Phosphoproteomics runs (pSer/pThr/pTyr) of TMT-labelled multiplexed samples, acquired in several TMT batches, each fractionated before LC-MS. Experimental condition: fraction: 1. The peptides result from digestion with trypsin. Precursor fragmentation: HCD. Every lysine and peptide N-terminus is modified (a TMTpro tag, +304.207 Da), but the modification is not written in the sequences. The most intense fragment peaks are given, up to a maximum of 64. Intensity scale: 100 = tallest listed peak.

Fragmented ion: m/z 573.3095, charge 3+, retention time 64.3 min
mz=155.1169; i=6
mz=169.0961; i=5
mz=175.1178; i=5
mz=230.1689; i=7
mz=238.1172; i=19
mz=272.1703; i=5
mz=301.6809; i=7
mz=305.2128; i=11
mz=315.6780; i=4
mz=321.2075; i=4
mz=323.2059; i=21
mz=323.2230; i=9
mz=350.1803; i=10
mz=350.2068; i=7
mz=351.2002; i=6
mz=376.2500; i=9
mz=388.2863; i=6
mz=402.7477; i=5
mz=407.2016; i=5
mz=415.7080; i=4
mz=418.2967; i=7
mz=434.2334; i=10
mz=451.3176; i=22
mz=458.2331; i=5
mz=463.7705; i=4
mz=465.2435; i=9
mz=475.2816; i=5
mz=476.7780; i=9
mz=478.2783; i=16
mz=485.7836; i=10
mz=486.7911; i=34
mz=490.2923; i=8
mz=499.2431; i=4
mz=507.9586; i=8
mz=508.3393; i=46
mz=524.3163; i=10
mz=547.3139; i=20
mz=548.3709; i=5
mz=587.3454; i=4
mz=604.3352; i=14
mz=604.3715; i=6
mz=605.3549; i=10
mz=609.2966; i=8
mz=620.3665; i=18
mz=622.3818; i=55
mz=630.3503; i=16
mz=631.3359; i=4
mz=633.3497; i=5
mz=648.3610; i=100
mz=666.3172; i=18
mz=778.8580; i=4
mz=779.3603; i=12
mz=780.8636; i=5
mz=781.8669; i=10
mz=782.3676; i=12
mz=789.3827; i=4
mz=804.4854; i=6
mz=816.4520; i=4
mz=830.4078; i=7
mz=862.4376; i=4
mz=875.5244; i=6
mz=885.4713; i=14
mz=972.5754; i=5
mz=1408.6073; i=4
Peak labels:
169.0961  internal PA
305.2128  cleaved tag
376.2500  b1
402.7477  y5-H3PO4^2+
451.3176  y1
486.7911  y7-H3PO4^2+
490.2923  b2
508.3393  y2
547.3139  b3
604.3715  y3-H2O
605.3549  y3-NH3
620.3665  a4
622.3818  y3
630.3503  b4-H2O
631.3359  b4-NH3
648.3610  b4
804.4854  y5-H3PO4
816.4520  b6
875.5244  y6-H3PO4
885.4713  b7-H3PO4
972.5754  y7-H3PO4
Suggested sequence: ANGTPAS(+79.97)LNGK
Estimated confidence: secure, 99%
PTMs: phosphorylation on S7 | Molecular formula: C58[13C]14H123N16[15N]4O25P | Error: +0.6 ppm | Intensity explained: 55% | Cleavages seen: 8 of 10